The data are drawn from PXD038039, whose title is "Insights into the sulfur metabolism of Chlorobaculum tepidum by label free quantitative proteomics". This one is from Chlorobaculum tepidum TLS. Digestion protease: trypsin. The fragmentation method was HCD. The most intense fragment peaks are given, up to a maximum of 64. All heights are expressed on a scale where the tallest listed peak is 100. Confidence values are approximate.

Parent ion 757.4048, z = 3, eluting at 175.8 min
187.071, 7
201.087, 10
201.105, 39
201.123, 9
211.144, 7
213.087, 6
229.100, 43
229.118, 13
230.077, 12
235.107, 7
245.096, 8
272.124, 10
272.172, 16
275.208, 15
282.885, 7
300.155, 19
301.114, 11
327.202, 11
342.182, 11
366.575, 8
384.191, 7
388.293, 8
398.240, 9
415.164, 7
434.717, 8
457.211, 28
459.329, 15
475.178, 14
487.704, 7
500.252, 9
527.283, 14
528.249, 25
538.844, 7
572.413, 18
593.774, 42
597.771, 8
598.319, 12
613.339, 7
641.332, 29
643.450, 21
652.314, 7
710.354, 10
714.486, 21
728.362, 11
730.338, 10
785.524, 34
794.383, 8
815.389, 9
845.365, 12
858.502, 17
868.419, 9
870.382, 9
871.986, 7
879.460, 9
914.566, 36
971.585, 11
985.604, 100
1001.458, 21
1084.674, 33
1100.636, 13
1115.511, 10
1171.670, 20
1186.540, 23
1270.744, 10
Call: PMIDALSSADNAVAEAAALALKK - high
PTMs: none; Precursor mass error: -2.7 ppm; Protein's organism: Chlorobaculum tepidum; Neutral mass: 2269.193 Da; Stretches of unproven order: P1-M2, A9-D10
Fragment matches: y10 (985.604) | b2 (229.100) | a2 (201.105) | y9 (914.566) | y8 (785.524) | y11 (1084.674) | b6 (641.332) | b4 (457.211) | b5 (528.249) | b12 (1186.540) | b10 (1001.458) | y7 (714.486) | y6 (643.450) | IDA internal (300.155) | y5 (572.413) | y4 (459.329) | y2 (275.208) | ID internal (229.118) | DN internal (230.077) | b3 (342.182) | AAAL internal (327.202) | b7 (728.362) | ADN internal (301.114) | AE internal (201.087) | AEA internal (272.124) | b7-H2O (710.354) | b11 (1115.511) | b8 (815.389) | b9-H2O (868.419) | a5 (500.252) | LS internal (201.123) | y3 (388.293) | DA internal (187.071) | a6 (613.339) | y18++ (871.986)